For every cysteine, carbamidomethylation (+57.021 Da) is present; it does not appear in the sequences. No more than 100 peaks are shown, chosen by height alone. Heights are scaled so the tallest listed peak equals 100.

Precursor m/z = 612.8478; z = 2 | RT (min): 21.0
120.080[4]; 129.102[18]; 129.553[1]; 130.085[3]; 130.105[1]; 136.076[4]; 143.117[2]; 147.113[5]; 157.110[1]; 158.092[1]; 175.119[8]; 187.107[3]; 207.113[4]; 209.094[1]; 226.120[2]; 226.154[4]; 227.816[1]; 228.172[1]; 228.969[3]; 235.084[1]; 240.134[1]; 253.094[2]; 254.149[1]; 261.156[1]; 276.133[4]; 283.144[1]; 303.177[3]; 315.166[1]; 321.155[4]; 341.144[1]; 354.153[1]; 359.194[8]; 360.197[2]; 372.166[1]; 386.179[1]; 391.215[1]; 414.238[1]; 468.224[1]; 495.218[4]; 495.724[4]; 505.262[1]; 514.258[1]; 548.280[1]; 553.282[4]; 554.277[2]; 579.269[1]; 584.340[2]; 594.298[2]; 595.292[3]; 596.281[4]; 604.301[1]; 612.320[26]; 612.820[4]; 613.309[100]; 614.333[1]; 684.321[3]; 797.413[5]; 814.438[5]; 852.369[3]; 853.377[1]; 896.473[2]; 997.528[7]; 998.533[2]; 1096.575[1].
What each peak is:
175.119 y1
553.282 y5
684.321 y6
797.413 y7
896.473 y8
997.528 y9
1096.575 y10
228.172 b2
157.110 y1-H2O
158.092 y1-NH3
998.533 y9 13C
Hits: {"KVTVIMPSHGR": "99%"}
Molecular formula: C53H93N17O14S
Calculated mass: 1223.6809 Da
Precursor neutral mass: 1223.681 Da
Stretches of unproven order: P7-G10

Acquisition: Digested with trypsin. Fragmentation was carried out by HCD, with Orbitrap Exploris 480 as the instrument.